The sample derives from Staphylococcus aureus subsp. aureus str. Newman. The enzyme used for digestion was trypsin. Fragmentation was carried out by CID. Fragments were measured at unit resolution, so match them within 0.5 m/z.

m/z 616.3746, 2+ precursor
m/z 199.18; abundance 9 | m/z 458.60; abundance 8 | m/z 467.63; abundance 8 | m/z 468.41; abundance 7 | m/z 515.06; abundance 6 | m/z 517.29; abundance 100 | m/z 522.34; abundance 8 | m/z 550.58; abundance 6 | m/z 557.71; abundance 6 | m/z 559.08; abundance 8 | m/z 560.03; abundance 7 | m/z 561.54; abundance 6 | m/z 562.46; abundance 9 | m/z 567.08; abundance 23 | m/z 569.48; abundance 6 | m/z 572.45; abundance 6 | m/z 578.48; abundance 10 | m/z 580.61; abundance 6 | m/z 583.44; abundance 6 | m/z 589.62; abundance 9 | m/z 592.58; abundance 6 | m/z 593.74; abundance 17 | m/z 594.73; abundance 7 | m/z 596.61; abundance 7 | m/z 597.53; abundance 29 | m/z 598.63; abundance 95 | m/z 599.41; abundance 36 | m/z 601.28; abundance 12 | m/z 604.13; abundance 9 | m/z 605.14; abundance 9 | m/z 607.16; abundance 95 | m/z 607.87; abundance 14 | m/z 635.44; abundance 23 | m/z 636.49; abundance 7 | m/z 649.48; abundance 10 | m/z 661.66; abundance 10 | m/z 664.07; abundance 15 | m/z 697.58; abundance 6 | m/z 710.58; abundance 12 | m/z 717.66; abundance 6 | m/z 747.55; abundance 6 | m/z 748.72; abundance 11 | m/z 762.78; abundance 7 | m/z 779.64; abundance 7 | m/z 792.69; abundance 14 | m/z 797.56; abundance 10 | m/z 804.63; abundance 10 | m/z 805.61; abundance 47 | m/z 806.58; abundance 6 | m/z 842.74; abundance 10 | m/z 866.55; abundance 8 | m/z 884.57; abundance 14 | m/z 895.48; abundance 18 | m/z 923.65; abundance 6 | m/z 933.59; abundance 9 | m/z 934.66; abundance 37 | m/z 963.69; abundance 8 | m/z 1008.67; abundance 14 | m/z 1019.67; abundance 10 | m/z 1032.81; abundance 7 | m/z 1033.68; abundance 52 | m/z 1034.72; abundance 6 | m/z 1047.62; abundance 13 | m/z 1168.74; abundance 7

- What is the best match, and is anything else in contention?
  * VVVEGVNIMK(+8)K(+8): 0.99

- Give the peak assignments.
  199.18: b2+, 517.29: y9++, 567.08: y10++, 583.44: b6+, 607.16: precursor-H2O++, 649.48: y5+, 697.58: b7+, 805.61: y7+, 806.58: y7+ iso1, 923.65: b9-H2O+, 934.66: y8+, 1033.68: y9+, 1034.72: y9+ iso1

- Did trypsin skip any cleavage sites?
  No, none.

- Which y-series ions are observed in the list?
  y5, y7, y8, y9 and y10.

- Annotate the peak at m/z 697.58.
  m/z 697.58 is due to b7+, that is, the first 7 residues (VVVEGVN), charge 1+.